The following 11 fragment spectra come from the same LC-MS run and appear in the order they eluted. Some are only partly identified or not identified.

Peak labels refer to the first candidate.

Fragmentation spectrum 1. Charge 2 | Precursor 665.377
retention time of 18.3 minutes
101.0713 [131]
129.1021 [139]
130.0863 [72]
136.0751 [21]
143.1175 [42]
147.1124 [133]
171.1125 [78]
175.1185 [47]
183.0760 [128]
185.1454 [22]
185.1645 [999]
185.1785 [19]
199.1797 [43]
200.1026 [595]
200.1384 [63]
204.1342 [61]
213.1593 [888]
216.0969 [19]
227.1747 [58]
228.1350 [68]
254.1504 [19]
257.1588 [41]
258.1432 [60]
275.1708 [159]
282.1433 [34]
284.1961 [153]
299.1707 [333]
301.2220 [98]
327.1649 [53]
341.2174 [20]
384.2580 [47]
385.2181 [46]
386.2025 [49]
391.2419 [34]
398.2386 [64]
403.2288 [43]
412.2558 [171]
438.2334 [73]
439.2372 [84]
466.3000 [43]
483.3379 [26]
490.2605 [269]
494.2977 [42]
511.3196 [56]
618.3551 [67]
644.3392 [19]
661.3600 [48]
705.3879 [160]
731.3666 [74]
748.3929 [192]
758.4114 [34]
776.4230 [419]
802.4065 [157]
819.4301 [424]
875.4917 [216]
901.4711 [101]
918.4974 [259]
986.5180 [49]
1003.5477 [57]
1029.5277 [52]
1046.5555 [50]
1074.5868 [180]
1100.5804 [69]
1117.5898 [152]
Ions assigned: 147.1124 -> y1 +K, 275.1708 -> y2 +Q, 403.2288 -> y3 +Q, 490.2605 -> y4 +S, 661.3600 -> y5 +K[Carbamyl], 748.3929 -> y6 +S, 819.4301 -> y7 +A, 918.4974 -> y8 +V, 1046.5555 -> y9 +Q, 1117.5898 -> y10 +A, 213.1593 -> b2 +LV, 284.1961 -> b3 +A, 412.2558 -> b4 +Q, 511.3196 -> b5 +V, 129.1021 -> y1-H2O, 130.0863 -> y1-NH3, 257.1588 -> y2-H2O, 258.1432 -> y2-NH3, 385.2181 -> y3-H2O, 386.2025 -> y3-NH3, 644.3392 -> y5-NH3, 731.3666 -> y6-NH3, 802.4065 -> y7-NH3, 901.4711 -> y8-NH3, 1029.5277 -> y9-NH3, 494.2977 -> b5-NH3, 185.1645 -> a2, 384.2580 -> a4, 143.1175 -> internal-VA-CO, 171.1125 -> internal-VA, 200.1026 -> internal-AQ, 200.1384 -> internal-QV-CO, 216.0969 -> internal-SQ, 228.1350 -> internal-QV, 299.1707 -> internal-VAQ, 398.2386 -> internal-VAQV, 101.0713 -> immonium Q
Leading candidate: LVAQVASK[Carbamyl]SQQK
Conf.: probable
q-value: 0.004
Neutral mass: 1328.739 Da

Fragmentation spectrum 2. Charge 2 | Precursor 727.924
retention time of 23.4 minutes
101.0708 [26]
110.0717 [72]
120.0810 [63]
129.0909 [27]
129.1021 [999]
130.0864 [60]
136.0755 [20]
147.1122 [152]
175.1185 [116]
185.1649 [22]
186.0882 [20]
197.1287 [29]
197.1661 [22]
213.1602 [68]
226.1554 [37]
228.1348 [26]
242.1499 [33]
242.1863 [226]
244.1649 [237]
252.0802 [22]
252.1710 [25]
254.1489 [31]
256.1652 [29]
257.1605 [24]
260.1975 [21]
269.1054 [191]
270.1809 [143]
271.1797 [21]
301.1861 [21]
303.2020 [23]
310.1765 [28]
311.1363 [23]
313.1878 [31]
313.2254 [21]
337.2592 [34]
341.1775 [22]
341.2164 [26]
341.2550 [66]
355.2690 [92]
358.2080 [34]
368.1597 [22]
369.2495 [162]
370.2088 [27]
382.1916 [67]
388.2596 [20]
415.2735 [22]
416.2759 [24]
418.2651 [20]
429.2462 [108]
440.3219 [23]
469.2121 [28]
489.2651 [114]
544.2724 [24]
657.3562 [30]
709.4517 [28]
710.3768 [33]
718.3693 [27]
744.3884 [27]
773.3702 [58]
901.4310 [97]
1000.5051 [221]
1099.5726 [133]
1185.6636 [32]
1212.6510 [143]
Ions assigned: 147.1122 -> y1 +K, 244.1649 -> y2 +P, 358.2080 -> y3 +N, 429.2462 -> y4 +A, 544.2724 -> y5 +D, 773.3702 -> y7 +TQ, 901.4310 -> y8 +Q, 1000.5051 -> y9 +V, 1099.5726 -> y10 +V, 1212.6510 -> y11 +L, 242.1863 -> b2 +IK, 355.2690 -> b3 +L, 129.1021 -> y1-H2O, 130.0864 -> y1-NH3, 226.1554 -> y2-H2O, 341.1775 -> y3-NH3, 337.2592 -> b3-H2O, 341.2550 -> internal-KLV, 440.3219 -> internal-KLVV, 101.0708 -> immonium Q
Leading candidate: IKLVVQTQDANPK via the M+1 peak
Conf.: secure
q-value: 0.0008
Neutral mass: 1453.833 Da (M+1 peak)

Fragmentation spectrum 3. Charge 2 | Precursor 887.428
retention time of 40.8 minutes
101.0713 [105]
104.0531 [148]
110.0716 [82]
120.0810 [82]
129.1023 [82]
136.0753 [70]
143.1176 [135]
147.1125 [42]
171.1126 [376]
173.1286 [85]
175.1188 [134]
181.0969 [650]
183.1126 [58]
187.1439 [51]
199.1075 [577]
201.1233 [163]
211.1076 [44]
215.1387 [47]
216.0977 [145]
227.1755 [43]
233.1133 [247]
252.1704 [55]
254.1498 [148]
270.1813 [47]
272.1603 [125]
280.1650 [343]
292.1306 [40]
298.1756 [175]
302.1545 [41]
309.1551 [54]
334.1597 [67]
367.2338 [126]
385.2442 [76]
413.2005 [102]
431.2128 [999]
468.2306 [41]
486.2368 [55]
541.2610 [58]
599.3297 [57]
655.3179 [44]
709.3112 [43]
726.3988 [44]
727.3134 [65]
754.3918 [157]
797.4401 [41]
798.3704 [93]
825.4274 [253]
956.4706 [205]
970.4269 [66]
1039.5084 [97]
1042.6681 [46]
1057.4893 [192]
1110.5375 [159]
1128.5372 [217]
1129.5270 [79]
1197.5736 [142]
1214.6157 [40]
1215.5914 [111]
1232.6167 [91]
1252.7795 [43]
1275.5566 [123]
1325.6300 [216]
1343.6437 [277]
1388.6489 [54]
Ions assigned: 233.1133 -> y2 +VD, 334.1597 -> y3 +T, 431.2128 -> y4 +P, 171.1126 -> b2 +GL, 302.1545 -> b3 +M, 754.3918 -> b7, 825.4274 -> b8 +A, 956.4706 -> b9 +M, 1215.5914 -> b12 +TAS, 1343.6437 -> b13 +Q, 413.2005 -> y4-H2O, 541.2610 -> y5-H2O, 486.2368 -> b5-H2O, 1039.5084 -> b10-H2O, 1110.5375 -> b11-H2O, 1197.5736 -> b12-H2O, 1325.6300 -> b13-H2O, 143.1176 -> a2, 726.3988 -> a7, 173.1286 -> internal-TV-CO, 181.0969 -> internal-PT-H2O, 183.1126 -> internal-TV-H2O, 187.1439 -> internal-TI-CO, 199.1075 -> internal-PT, 201.1233 -> internal-TV, 215.1387 -> internal-TI, 216.0977 -> internal-SQ, 280.1650 -> internal-PTV-H2O, 298.1756 -> internal-PTV, 101.0713 -> immonium Q, 104.0531 -> immonium M, 110.0716 -> immonium H
Leading candidate: GLMTTIHAMTASQPTVD
Conf.: secure
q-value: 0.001
Neutral mass: 1772.841 Da

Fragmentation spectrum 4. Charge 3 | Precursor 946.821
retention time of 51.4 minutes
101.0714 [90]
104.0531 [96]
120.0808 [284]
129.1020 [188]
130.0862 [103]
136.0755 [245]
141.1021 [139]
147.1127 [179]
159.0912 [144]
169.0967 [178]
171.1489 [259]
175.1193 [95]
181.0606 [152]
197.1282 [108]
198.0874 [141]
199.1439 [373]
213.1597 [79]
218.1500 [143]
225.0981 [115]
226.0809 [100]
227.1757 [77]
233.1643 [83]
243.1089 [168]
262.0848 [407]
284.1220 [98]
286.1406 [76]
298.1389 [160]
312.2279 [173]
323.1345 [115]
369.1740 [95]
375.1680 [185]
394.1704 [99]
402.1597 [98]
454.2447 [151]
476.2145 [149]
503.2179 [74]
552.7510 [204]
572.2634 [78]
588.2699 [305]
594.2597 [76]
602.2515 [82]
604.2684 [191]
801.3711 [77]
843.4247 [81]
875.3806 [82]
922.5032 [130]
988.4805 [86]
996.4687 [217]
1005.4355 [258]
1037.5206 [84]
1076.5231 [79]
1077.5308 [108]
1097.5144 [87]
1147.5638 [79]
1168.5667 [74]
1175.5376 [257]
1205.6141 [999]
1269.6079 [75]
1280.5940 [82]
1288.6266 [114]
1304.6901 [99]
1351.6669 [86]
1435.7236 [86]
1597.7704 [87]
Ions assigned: 147.1127 -> y1 +K, 218.1500 -> y2 +A, 922.5032 -> y9, 1037.5206 -> y10 +D, 1205.6141 -> y12 +PA, 1304.6901 -> y13 +V, 1435.7236 -> y14 +M, 262.0848 -> b2 +NM[Oxidation], 375.1680 -> b3 +I, 476.2145 -> b4 +T, 604.2684 -> b6 +GA, 1005.4355 -> b10, 1175.5376 -> b12 +VA, 1288.6266 -> b13 +L, 129.1020 -> y1-H2O, 130.0862 -> y1-NH3, 198.0874 -> b2-CH4SO, 801.3711 -> b8-H2O, 284.1220 -> internal-PAD, 286.1406 -> internal-ADV, 402.1597 -> internal-SQAD, 101.0714 -> immonium Q, 104.0531 -> immonium M, 120.0808 -> immonium F
Leading candidate: NM[Oxidation]ITGASQADVALIMVPADGNFTTAIAK via the M+2 peak
Conf.: secure
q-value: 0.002
Neutral mass: 2837.441 Da (M+2 peak)

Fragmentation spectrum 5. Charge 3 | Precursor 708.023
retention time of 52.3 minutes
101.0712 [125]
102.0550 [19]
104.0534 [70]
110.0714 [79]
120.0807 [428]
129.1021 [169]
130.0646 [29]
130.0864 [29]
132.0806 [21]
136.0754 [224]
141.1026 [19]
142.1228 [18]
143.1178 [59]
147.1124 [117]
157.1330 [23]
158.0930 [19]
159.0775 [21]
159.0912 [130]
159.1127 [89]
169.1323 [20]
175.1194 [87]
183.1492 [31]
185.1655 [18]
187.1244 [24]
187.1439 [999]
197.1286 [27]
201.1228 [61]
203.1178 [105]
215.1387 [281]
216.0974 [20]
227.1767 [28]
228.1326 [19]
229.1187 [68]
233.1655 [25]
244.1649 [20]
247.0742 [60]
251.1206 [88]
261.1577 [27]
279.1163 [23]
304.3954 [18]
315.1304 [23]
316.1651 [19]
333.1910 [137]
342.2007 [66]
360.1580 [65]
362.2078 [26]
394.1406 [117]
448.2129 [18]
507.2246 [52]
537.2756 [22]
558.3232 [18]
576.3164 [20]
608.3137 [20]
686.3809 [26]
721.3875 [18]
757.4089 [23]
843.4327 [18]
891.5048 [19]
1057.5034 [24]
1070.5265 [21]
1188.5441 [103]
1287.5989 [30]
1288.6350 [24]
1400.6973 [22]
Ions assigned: 147.1124 -> y1 +K, 333.1910 -> y2 +W, 576.3164 -> y4 +KD, 1057.5034 -> y8, 1188.5441 -> y9 +M, 1400.6973 -> y11 +LV, 215.1387 -> b2 +TL, 362.2078 -> b3 +F, 129.1021 -> y1-H2O, 130.0864 -> y1-NH3, 316.1651 -> y2-NH3, 216.0974 -> y3-NH3(2+), 197.1286 -> b2-H2O, 187.1439 -> a2, 201.1228 -> internal-DL-CO, 227.1767 -> internal-LL, 229.1187 -> internal-DL, 233.1655 -> internal-LF-CO, 247.0742 -> internal-MD, 251.1206 -> internal-FM-CO, 261.1577 -> internal-LF, 279.1163 -> internal-FM, 342.2007 -> internal-DLL, 360.1580 -> internal-MDL, 394.1406 -> internal-FMD, 507.2246 -> internal-LFMD, 102.0550 -> immonium E, 104.0534 -> immonium M, 110.0714 -> immonium H, 120.0807 -> immonium F, 159.0912 -> immonium W
Leading candidate: TLFMDLLVMNTHEKDWK via the M+1 peak
Conf.: secure
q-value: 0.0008
Neutral mass: 2121.047 Da (M+1 peak)

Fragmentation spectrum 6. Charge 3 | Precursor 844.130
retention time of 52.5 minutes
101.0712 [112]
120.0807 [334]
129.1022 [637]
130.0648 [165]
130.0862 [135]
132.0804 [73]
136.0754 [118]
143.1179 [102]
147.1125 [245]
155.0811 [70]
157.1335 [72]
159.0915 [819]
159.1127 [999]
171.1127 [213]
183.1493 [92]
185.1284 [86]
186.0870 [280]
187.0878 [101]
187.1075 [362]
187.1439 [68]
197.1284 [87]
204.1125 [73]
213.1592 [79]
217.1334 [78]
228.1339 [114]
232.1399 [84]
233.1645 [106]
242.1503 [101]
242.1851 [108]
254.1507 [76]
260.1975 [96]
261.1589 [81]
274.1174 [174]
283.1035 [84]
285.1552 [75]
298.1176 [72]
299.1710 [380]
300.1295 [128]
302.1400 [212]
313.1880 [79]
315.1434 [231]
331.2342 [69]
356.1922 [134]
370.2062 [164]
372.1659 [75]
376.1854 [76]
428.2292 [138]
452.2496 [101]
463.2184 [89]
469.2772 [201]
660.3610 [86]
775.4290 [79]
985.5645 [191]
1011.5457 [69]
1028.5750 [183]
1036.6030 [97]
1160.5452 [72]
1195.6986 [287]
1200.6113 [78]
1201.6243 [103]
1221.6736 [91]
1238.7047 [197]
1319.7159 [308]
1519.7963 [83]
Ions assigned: 147.1125 -> y1 +K, 1036.6030 -> y9, 1319.7159 -> y12 +PAD, 660.3610 -> y12(2+), 1519.7963 -> y14 +AE, 171.1127 -> b2 +VA, 469.2772 -> b5 +INA, 129.1022 -> y1-H2O, 130.0862 -> y1-NH3, 452.2496 -> b5-NH3, 143.1179 -> a2, 299.1710 -> internal-AIN, 313.1880 -> internal-QLA, 370.2062 -> internal-AINA, 428.2292 -> internal-IWQ, 101.0712 -> immonium Q, 136.0754 -> immonium Y, 159.0915 -> immonium W
Leading candidate: VAINAIWQLAEPADGTVKVELYK via the M+2 peak
Conf.: favoured
Next best: VAINAIWQ[Deamidated]LAEPADGTVKVELYK via the M+1 peak (outside chance)
Deamidation and a 13C precursor both add about 1 Da.
Neutral mass: 2529.368 Da (M+2 peak)

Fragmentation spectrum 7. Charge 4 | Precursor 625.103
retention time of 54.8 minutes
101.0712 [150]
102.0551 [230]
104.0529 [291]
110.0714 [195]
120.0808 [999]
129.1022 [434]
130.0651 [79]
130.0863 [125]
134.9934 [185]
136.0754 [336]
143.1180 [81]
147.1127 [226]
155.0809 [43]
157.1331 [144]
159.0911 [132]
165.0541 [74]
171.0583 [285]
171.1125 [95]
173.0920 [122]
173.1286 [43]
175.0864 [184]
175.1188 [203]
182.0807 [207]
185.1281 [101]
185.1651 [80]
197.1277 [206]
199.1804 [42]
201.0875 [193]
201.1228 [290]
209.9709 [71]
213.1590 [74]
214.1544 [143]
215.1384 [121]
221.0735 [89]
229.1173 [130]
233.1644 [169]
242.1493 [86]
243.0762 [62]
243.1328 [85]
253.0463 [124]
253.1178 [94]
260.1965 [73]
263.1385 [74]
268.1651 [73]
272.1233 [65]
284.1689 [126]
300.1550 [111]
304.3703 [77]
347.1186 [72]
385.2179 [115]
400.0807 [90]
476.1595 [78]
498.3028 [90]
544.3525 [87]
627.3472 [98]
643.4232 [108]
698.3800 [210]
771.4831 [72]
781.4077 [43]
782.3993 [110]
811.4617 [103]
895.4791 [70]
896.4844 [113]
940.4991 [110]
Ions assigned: 175.1188 -> y1 +R, 544.3525 -> y4 +QLK, 643.4232 -> y5 +V, 771.4831 -> y6 +Q, 242.1493 -> b2 +QL, 101.0712 -> a1, 214.1544 -> a2, 102.0551 -> immonium E, 104.0529 -> immonium M
Leading candidate: QLAEAIDALKAEIVEMQVQLKR via the M+1 peak
Conf.: favoured
Neutral mass: 2496.383 Da (M+1 peak)

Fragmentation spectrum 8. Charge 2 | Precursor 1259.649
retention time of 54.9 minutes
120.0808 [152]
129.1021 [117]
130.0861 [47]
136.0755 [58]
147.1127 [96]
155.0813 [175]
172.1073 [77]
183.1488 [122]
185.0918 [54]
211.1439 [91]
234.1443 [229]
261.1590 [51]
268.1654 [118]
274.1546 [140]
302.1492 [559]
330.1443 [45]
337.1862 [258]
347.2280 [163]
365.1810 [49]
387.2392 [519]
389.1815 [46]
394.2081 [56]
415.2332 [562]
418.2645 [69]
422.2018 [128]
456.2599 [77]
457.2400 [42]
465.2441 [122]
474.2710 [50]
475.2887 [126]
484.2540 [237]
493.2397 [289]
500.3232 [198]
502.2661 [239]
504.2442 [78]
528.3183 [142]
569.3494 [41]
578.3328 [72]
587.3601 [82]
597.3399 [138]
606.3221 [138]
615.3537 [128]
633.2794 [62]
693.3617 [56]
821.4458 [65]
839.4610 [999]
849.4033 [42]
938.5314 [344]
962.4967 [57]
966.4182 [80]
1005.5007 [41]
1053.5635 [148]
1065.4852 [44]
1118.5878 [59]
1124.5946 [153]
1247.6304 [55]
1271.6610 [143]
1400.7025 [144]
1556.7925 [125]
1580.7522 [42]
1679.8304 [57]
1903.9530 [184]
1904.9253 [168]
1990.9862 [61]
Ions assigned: 147.1127 -> y1 +K, 234.1443 -> y2 +S, 347.2280 -> y3 +L, 418.2645 -> y4 +A, 475.2887 -> y5 +G, 839.4610 -> y9, 938.5314 -> y10 +V, 1053.5635 -> y11 +D, 1124.5946 -> y12 +A, 1271.6610 -> y13 +F, 1400.7025 -> y14 +E, 1556.7925 -> y16 +GV, 1903.9530 -> y19 +PSY, 1990.9862 -> y20 +S, 211.1439 -> b2 +LP, 268.1654 -> b3 +G, 415.2332 -> b4 +F, 528.3183 -> b5 +L, 615.3537 -> b6 +S, 962.4967 -> b9 +PSY, 1118.5878 -> b11 +GV, 1247.6304 -> b12 +E, 1580.7522 -> b15 +FAD, 1679.8304 -> b16 +V, 129.1021 -> y1-H2O, 130.0861 -> y1-NH3, 821.4458 -> y9-H2O, 597.3399 -> b6-H2O, 183.1488 -> a2, 387.2392 -> a4, 500.3232 -> a5, 155.0813 -> internal-PG, 185.0918 -> internal-SP, 261.1590 -> internal-FL, 302.1492 -> internal-PGF, 365.1810 -> internal-PN[Ammonia-loss]GL, 422.2018 -> internal-PN[Ammonia-loss]GLG, 493.2397 -> internal-PN[Ammonia-loss]GLGA, 502.2661 -> internal-PGFLS, 504.2442 -> internal-PSYGV, 120.0808 -> immonium F, 136.0755 -> immonium Y
Leading candidate: LPGFLSPSYGVEFADVPN[Ammonia-loss]GLGALSK
Conf.: favoured
Neutral mass: 2517.283 Da

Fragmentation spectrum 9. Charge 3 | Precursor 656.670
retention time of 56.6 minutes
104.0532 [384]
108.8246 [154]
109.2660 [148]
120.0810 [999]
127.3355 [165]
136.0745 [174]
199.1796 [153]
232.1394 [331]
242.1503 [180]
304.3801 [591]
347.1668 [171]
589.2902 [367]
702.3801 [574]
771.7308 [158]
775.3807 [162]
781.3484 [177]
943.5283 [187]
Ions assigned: none made
Leading candidate: unknown
Neutral mass: 1966.988 Da

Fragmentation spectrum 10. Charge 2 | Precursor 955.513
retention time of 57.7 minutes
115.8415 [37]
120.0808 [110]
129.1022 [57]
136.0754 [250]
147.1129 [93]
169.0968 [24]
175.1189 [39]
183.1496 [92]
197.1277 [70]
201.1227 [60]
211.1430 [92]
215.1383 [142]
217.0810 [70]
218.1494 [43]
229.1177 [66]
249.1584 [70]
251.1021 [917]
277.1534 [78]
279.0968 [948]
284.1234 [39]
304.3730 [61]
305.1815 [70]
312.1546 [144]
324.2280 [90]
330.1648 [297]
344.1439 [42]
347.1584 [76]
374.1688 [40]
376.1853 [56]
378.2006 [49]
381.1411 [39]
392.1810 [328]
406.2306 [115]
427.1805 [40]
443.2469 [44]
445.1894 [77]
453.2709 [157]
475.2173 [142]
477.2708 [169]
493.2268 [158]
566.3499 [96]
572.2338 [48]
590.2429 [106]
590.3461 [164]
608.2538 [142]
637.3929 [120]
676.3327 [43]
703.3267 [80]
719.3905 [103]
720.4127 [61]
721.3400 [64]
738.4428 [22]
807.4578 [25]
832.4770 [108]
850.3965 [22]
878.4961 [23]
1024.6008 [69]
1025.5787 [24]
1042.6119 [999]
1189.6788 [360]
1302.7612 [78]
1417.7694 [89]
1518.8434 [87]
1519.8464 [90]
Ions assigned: none made
Leading candidate: unknown
Neutral mass: 1909.011 Da

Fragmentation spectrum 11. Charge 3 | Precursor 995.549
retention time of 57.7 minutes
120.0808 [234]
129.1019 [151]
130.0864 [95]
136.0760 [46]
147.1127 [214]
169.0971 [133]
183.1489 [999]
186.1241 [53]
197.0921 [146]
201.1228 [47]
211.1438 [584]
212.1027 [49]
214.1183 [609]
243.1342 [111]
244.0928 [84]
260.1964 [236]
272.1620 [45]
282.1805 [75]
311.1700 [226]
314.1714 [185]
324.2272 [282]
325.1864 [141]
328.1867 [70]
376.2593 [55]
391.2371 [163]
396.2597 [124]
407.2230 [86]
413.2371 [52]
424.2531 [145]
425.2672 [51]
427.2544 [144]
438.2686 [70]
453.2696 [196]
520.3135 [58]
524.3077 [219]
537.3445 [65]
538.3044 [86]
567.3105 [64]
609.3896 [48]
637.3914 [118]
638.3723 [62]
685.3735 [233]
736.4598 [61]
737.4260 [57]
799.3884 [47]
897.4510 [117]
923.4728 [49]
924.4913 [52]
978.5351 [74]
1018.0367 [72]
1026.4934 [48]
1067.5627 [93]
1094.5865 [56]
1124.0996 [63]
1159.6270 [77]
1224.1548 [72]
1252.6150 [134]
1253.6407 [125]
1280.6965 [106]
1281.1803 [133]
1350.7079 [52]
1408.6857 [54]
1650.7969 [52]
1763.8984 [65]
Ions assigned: 147.1127 -> y1 +K, 260.1964 -> y2 +L, 391.2371 -> y3 +M, 538.3044 -> y4 +F, 685.3735 -> y5 +F, 897.4510 -> y7 +PD, 1026.4934 -> y8 +E, 1408.6857 -> y11 +RPE, 1650.7969 -> y13 +LE, 1763.8984 -> y14 +L, 1018.0367 -> y17(2+) +TAV, 1067.5627 -> y18(2+) +V, 1124.0996 -> y19(2+) +L, 1159.6270 -> y20(2+) +A, 1224.1548 -> y21(2+) +E, 1280.6965 -> y22(2+) +L, 214.1183 -> b2 +VN, 311.1700 -> b3 +P, 424.2531 -> b4 +I, 537.3445 -> b5 +L, 737.4260 -> b7 +EA, 129.1019 -> y1-H2O, 130.0864 -> y1-NH3, 923.4728 -> y15-NH3(2+), 197.0921 -> b2-NH3, 407.2230 -> b4-NH3, 520.3135 -> b5-NH3, 186.1241 -> a2, 396.2597 -> a4, 183.1489 -> internal-PI-CO, 201.1228 -> internal-VT, 211.1438 -> internal-PI, 212.1027 -> internal-NP, 243.1342 -> internal-LE, 272.1620 -> internal-VTA, 314.1714 -> internal-LEA, 324.2272 -> internal-PIL, 325.1864 -> internal-NPI, 413.2371 -> internal-EALV, 427.2544 -> internal-ILEA, 438.2686 -> internal-NPIL, 453.2696 -> internal-PILE, 524.3077 -> internal-PILEA, 637.3914 -> internal-PILEAL, 120.0808 -> immonium F
Leading candidate: VNPILEALVTAVLLERPEEPDFFMLK via the M+1 peak
Conf.: secure
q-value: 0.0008
Neutral mass: 2983.625 Da (M+1 peak)

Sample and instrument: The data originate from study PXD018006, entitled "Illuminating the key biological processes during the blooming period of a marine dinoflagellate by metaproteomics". Sampled organism(s): Prorocentrum donghaiense. Sample details: material: cells (field phytoplankton); setting: coastal sea, dinoflagellate bloom area; extract: tryptic peptides, high-pH reversed-phase fraction. Peptides were generated by digestion with trypsin. Acquisition details: instrument Q Exactive HF, fragmentation HCD.